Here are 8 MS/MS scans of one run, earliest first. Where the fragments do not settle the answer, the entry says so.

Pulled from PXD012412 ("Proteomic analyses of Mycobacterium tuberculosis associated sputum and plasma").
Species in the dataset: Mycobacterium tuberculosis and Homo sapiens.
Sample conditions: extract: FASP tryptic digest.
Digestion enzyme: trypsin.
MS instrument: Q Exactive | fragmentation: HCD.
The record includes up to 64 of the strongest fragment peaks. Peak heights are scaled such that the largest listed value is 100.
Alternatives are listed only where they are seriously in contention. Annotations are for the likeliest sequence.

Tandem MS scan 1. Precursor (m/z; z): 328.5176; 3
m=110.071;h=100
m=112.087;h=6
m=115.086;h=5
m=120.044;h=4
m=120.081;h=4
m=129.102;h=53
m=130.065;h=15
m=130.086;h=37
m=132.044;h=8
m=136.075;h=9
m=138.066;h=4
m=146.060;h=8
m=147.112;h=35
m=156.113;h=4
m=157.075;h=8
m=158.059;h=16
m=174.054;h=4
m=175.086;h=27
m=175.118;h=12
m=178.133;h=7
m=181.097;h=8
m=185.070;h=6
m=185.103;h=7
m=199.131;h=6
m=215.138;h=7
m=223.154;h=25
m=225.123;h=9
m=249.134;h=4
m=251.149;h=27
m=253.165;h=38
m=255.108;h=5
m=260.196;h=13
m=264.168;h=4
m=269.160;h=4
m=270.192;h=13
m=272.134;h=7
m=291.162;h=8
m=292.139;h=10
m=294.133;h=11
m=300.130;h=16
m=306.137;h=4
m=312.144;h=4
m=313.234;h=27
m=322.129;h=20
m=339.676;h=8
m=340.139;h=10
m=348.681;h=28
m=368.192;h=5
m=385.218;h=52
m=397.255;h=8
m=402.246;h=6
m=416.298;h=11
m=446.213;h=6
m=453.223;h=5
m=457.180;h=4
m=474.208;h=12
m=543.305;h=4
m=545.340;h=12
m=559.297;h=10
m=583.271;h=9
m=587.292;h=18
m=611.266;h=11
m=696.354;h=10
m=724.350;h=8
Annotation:
| m/z | ion |
|---|---|
| 147.112 | y(1) +K |
| 260.196 | y(2) +L |
| 397.255 | y(3) +H |
| 199.131 | y(3)++ |
| 270.192 | b(2) +IR |
| 385.218 | b(3) +D |
| 587.292 | b(4) +W(ox) |
| 724.350 | b(5) +H |
| 129.102 | y(1)-H2O |
| 130.086 | y(1)-NH3 |
| 253.165 | b(2)-NH3 |
| 368.192 | b(3)-NH3 |
| 559.297 | a(4) |
| 696.354 | a(5) |
| 223.154 | internal HL-CO |
| 251.149 | internal HL |
| 272.134 | internal RD |
| 312.144 | internal W(ox)H-CO |
| 340.139 | internal W(ox)H |
| 453.223 | internal W(ox)HL |
| 474.208 | internal RDW(ox) |
| 611.266 | internal RDW(ox)H |
| 110.071 | Imm-H |
| 112.087 | Imm-R-NH3 |
Proposed peptide: IRDW(ox)HLK (prob. 0.90)

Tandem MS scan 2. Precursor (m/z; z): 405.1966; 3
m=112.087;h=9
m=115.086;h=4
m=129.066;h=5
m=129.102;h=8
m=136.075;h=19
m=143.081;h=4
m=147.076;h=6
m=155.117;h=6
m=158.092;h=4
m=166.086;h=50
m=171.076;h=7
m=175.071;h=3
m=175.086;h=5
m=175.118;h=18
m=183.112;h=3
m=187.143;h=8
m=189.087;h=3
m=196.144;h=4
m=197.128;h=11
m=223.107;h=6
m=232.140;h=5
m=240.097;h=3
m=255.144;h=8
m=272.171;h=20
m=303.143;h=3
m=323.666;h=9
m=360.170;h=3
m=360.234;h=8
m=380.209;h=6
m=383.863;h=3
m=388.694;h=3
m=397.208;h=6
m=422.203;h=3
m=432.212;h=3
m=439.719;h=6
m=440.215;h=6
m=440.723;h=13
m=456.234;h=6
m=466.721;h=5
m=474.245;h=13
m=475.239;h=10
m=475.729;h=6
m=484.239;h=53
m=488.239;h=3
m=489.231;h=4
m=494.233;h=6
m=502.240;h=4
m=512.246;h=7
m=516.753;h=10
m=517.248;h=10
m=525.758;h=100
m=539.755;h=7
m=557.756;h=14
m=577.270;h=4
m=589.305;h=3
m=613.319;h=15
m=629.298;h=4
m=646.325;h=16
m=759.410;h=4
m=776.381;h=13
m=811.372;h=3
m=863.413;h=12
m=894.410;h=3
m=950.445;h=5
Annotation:
| m/z | ion |
|---|---|
| 175.118 | y(1) +R |
| 272.171 | y(2) +P |
| 474.245 | y(3) +W(ox) |
| 397.208 | y(5)++ +YR |
| 440.723 | y(6)++ +S |
| 484.239 | y(7)++ +S |
| 557.756 | y(8)++ +M(ox) |
| 158.092 | y(1)-NH3 |
| 255.144 | y(2)-NH3 |
| 456.234 | y(3)-H2O |
| 613.319 | y(4)-NH3 |
| 776.381 | y(5)-NH3 |
| 388.694 | y(5)-NH3++ |
| 863.413 | y(6)-NH3 |
| 432.212 | y(6)-NH3++ |
| 950.445 | y(7)-NH3 |
| 475.729 | y(7)-NH3++ |
| 525.758 | y(8)-CH4SO++ |
| 183.112 | b(2)-CH4SO |
| 383.863 | p-CH4SO+++ |
| 494.233 | internal SSYR |
| 112.087 | Imm-R-NH3 |
| 136.075 | Imm-Y |
Proposed peptide: VM(ox)SSYRW(ox)PR (prob. 0.75) / something else (prob. 0.25)

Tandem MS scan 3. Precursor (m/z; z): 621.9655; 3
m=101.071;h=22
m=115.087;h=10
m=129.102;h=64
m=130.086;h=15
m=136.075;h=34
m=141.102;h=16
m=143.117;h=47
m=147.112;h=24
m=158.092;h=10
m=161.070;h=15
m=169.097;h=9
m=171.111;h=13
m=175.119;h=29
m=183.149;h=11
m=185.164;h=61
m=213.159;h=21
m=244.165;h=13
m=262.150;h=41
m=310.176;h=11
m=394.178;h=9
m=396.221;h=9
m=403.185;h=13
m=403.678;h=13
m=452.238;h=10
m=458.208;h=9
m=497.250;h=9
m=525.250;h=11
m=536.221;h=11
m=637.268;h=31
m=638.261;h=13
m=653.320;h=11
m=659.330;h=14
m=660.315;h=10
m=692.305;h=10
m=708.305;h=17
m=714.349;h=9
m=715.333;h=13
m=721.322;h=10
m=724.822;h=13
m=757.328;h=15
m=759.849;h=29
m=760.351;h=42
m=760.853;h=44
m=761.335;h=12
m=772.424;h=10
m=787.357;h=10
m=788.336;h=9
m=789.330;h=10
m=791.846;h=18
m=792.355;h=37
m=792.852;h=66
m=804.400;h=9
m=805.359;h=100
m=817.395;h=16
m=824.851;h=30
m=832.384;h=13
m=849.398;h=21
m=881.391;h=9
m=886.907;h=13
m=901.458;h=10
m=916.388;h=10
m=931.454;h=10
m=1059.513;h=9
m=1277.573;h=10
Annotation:
| m/z | ion |
|---|---|
| 175.119 | y(1) +R |
| 262.150 | y(2) +S |
| 536.221 | y(4) +C(cam)N |
| 637.268 | y(5) +T |
| 708.305 | y(6) +A |
| 805.359 | y(7) +P |
| 403.185 | y(7)++ |
| 721.322 | b(6) |
| 931.454 | b(8) +PI |
| 1059.513 | b(9) +Q |
| 158.092 | y(1)-NH3 |
| 787.357 | y(7)-H2O |
| 788.336 | y(7)-NH3 |
| 394.178 | y(7)-H2O++ |
| 916.388 | y(8)-NH3 |
| 458.208 | y(8)-H2O++ |
| 792.355 | y(14)-H2O++ |
| 792.852 | y(14)-NH3++ |
| 396.221 | internal GPIQ |
| 101.071 | Imm-Q |
| 136.075 | Imm-Y |
Proposed peptide: VYKP(ox)C(cam)GPIQPATC(cam)NSR (prob. 0.60) / VYKPC(cam)GP(ox)IQPATC(cam)NSR (prob. 0.05) / something else (prob. 0.35)
The site of the modification is ambiguous.

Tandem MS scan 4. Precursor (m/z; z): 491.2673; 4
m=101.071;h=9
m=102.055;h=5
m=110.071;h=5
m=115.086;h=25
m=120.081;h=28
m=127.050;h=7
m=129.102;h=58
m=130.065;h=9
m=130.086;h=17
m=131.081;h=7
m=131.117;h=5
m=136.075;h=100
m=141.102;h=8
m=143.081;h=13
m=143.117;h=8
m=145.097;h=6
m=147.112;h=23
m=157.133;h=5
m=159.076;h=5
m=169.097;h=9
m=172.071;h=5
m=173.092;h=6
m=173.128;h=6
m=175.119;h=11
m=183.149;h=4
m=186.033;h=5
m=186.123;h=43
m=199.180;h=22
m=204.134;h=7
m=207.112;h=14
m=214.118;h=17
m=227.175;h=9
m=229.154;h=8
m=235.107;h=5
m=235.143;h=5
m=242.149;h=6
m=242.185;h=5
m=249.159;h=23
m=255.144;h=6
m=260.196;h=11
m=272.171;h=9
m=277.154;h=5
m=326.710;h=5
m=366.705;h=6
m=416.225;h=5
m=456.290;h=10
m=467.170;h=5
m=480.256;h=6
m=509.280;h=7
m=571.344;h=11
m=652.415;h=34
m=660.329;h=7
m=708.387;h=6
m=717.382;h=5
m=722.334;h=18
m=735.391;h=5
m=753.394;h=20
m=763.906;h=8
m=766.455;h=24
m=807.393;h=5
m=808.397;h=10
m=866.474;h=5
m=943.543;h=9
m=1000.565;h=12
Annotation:
| m/z | ion |
|---|---|
| 147.112 | y(1) +K |
| 1000.565 | y(8) |
| 708.387 | y(12)++ |
| 143.081 | b(2) +AA |
| 129.102 | y(1)-H2O |
| 130.086 | y(1)-NH3 |
| 763.906 | y(13)-NH3++ |
| 115.086 | a(2) |
| 101.071 | Imm-Q |
| 102.055 | Imm-E |
| 136.075 | Imm-Y |
Proposed peptide: AAYLQETGKPLDE(cam)TLKK (prob. 0.15) / AAYLQETGKPLD(cam)ETLKK (prob. 0.10) / AAYLQETGKPLDETLK(cam)K (prob. 0.10) / something else (prob. 0.65)
The site of the modification is ambiguous.

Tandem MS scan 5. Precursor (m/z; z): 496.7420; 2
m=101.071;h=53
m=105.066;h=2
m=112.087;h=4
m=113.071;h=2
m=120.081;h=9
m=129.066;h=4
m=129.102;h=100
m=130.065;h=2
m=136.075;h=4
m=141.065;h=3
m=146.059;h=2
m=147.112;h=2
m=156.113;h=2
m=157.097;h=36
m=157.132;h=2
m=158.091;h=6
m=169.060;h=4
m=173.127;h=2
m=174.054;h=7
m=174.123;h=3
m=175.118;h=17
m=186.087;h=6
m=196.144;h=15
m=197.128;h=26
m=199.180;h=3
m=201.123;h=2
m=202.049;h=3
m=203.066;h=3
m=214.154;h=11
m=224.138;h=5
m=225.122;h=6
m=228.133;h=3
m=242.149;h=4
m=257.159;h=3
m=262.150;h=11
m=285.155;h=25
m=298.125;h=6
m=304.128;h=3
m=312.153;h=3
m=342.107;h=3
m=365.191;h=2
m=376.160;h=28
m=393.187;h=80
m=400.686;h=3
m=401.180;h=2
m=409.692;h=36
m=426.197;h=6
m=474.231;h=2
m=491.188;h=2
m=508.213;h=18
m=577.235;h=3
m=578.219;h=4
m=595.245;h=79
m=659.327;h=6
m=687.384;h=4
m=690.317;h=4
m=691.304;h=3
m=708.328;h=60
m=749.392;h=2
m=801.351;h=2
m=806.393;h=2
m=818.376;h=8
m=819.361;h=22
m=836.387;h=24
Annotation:
| m/z | ion |
|---|---|
| 175.118 | y(1) +R |
| 393.187 | y(2) +W(diox) |
| 508.213 | y(3) +D |
| 595.245 | y(4) +S |
| 298.125 | y(4)++ |
| 708.328 | y(5) +L |
| 836.387 | y(6) +Q |
| 157.097 | b(2) +GV |
| 285.155 | b(3) +Q |
| 158.091 | y(1)-NH3 |
| 376.160 | y(2)-NH3 |
| 491.188 | y(3)-NH3 |
| 577.235 | y(4)-H2O |
| 578.219 | y(4)-NH3 |
| 690.317 | y(5)-H2O |
| 691.304 | y(5)-NH3 |
| 819.361 | y(6)-NH3 |
| 409.692 | y(6)-H2O++ |
| 129.102 | a(2) |
| 257.159 | a(3) |
| 173.127 | internal LS-CO |
| 201.123 | internal LS |
| 203.066 | internal SD |
| 214.154 | internal QL-CO |
| 228.133 | internal VQ |
| 242.149 | internal QL |
| 101.071 | Imm-Q |
| 112.087 | Imm-R-NH3 |
Proposed peptide: GVQLSDW(diox)R (prob. 0.90)

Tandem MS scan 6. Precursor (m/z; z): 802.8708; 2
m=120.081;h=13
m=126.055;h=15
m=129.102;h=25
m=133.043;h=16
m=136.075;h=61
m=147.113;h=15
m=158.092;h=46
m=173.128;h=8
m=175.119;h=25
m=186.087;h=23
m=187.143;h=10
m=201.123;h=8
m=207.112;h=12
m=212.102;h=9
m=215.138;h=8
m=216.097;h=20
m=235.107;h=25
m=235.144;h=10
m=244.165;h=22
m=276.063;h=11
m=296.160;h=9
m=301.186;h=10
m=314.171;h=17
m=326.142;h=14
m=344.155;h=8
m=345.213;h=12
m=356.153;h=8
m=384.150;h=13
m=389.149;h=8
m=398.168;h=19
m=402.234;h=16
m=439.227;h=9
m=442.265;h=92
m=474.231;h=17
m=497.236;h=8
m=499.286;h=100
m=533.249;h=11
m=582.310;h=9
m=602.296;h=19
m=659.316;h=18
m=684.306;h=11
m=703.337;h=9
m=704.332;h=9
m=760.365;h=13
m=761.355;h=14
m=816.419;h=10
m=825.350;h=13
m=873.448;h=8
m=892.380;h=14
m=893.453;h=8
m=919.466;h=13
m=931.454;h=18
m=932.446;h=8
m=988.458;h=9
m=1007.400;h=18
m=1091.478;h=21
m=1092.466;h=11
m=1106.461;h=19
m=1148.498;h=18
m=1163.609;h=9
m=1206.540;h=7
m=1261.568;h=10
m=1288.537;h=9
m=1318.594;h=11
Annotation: none made
Proposed peptide: no reliable match

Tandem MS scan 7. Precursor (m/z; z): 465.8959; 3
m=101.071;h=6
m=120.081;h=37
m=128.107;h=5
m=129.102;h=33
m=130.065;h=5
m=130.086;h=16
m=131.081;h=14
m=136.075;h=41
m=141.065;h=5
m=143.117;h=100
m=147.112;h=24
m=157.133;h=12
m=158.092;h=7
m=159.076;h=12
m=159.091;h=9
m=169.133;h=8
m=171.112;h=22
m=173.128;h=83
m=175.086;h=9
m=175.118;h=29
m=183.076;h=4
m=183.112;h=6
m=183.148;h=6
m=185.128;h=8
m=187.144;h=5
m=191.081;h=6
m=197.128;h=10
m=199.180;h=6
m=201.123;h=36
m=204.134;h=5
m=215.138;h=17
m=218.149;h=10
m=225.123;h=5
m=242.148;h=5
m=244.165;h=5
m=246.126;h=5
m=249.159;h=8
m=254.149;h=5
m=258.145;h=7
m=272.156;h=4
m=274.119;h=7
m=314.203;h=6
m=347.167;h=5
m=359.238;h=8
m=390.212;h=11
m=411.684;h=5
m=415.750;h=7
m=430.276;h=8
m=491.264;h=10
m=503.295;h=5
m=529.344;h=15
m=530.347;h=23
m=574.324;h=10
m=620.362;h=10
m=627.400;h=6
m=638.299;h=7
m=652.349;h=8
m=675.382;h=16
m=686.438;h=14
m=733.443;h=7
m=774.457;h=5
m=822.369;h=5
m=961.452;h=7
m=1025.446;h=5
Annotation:
| m/z | ion |
|---|---|
| 147.112 | y(1) +K |
| 218.149 | y(2) +A |
| 491.264 | y(4) +C(cam)L |
| 638.299 | y(5) +M(ox) |
| 1025.446 | y(8) +ANW(ox) |
| 171.112 | b(2) +GI |
| 258.145 | b(3) +S |
| 129.102 | y(1)-H2O |
| 130.086 | y(1)-NH3 |
| 201.123 | y(2)-NH3 |
| 314.203 | y(3)-NH3 |
| 961.452 | y(8)-CH4SO |
| 143.117 | a(2) |
| 159.091 | Imm-W |
Proposed peptide: GISLANW(ox)M(ox)C(cam)LAK (prob. 0.70) / something else (prob. 0.30)

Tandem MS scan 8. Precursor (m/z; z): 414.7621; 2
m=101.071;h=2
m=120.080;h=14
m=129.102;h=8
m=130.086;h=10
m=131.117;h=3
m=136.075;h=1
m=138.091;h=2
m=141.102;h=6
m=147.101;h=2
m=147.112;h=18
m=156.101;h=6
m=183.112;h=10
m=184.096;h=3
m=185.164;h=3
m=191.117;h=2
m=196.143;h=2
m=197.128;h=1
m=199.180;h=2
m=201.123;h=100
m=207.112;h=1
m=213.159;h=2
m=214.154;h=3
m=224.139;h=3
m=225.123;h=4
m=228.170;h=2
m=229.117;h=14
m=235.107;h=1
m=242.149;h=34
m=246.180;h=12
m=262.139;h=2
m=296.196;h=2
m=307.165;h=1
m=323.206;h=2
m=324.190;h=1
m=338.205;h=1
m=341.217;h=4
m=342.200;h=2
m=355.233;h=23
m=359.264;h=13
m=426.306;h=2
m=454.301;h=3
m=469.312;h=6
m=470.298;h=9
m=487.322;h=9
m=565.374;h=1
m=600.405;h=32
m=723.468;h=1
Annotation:
| m/z | ion |
|---|---|
| 147.112 | y(1) +K |
| 246.180 | y(2) +V |
| 359.264 | y(3) +L |
| 487.322 | y(4) +Q |
| 600.405 | y(5) +L |
| 229.117 | b(2) +DL |
| 342.200 | b(3) +L |
| 129.102 | y(1)-H2O |
| 130.086 | y(1)-NH3 |
| 228.170 | y(2)-H2O |
| 469.312 | y(4)-H2O |
| 470.298 | y(4)-NH3 |
| 324.190 | b(3)-H2O |
| 201.123 | a(2) |
| 185.164 | internal LV-CO |
| 213.159 | internal LV |
| 214.154 | internal LQ-CO |
| 242.149 | internal LQ |
| 341.217 | internal QLV |
| 355.233 | internal LLQ |
| 454.301 | internal LQLV |
| 101.071 | Imm-Q |
Proposed peptide: DLLQLVK (prob. 0.95)